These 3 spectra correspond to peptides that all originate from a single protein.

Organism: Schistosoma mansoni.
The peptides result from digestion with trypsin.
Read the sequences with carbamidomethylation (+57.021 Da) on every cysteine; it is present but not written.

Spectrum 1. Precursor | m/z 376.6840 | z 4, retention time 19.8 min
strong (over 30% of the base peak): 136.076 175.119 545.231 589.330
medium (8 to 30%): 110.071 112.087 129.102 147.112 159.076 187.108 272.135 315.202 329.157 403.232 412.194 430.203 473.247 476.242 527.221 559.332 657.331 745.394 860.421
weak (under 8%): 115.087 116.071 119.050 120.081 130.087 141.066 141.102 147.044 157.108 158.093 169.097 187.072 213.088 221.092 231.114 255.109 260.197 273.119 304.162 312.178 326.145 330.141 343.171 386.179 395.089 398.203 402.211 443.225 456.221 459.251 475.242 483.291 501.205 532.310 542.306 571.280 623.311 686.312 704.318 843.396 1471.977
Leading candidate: RDGTDVDADRVER
Confidence: secure
Peak identities: {"175.119": "y1", "304.162": "y2", "403.232": "y3", "559.332": "y4", "745.394": "y6", "860.421": "y7", "272.135": "b2", "329.157": "b3", "430.203": "b4", "545.231": "b5", "273.119": "b5^2", "157.108": "y1-H2O", "158.093": "y1-NH3", "542.306": "y4-NH3", "657.331": "y5-NH3", "843.396": "y7-NH3", "255.109": "b2-NH3", "412.194": "b4-H2O", "527.221": "b5-H2O", "402.211": "a4", "141.066": "int GT-H2O", "159.076": "int GT", "187.072": "int DA", "343.171": "int ADR", "112.087": "immonium R-NH3"}

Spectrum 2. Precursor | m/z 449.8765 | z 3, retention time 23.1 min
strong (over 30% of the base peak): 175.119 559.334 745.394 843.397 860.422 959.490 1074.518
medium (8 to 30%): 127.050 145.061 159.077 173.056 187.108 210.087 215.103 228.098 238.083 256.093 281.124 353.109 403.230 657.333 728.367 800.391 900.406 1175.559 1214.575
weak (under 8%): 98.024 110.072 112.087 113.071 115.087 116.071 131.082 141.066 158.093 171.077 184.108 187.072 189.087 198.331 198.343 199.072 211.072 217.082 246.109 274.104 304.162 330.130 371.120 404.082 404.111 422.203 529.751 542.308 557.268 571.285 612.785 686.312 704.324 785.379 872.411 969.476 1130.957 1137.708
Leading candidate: DGTDVDADRVER
Confidence: secure
Peak identities: {"175.119": "y1", "304.162": "y2", "403.230": "y3", "559.334": "y4", "745.394": "y6", "860.422": "y7", "959.490": "y8", "1074.518": "y9", "1175.559": "y10", "173.056": "b2", "274.104": "b3", "158.093": "y1-NH3", "542.308": "y4-NH3", "657.333": "y5-NH3", "728.367": "y6-NH3", "843.397": "y7-NH3", "422.203": "y7-NH3^2", "1214.575": "y11-H2O", "256.093": "b3-H2O", "371.120": "b4-H2O", "145.061": "a2", "246.109": "a3", "131.082": "int GT-CO", "141.066": "int GT-H2O", "159.077": "int GT", "187.072": "int DA", "187.108": "int DV-CO", "189.087": "int TD-CO", "199.072": "int TD-H2O", "215.103": "int DV", "217.082": "int TD", "330.130": "int DVD", "112.087": "immonium R-NH3"}

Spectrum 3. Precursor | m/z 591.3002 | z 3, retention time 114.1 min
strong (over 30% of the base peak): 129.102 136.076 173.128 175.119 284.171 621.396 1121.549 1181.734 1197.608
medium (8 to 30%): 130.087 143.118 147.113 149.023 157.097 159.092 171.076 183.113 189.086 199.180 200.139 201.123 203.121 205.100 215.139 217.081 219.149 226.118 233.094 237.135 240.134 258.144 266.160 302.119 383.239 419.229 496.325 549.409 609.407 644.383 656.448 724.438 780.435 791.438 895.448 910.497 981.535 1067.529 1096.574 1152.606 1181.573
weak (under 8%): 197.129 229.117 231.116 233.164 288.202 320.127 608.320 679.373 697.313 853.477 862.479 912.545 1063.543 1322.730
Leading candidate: GVSTMVTDAGEDLIVHK
Confidence: secure
Peak identities: {"147.113": "y1", "284.171": "y2", "383.239": "y3", "496.325": "y4", "609.407": "y5", "724.438": "y6", "853.477": "y7", "910.497": "y8", "981.535": "y9", "1197.608": "y11", "157.097": "b2", "130.087": "y1-NH3", "266.160": "y2-H2O", "226.118": "b3-H2O", "129.102": "a2", "302.119": "int STM-H2O", "320.127": "int STM"}

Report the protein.
Caspase-3 (C4Q500).

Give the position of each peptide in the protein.
RDGTDVDADRVER (76-88), DGTDVDADRVER (77-88), GVSTMVTDAGEDLIVHK (183-199).

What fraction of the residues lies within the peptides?
Residues covered: 30; residues in the protein: 296; coverage: 10%.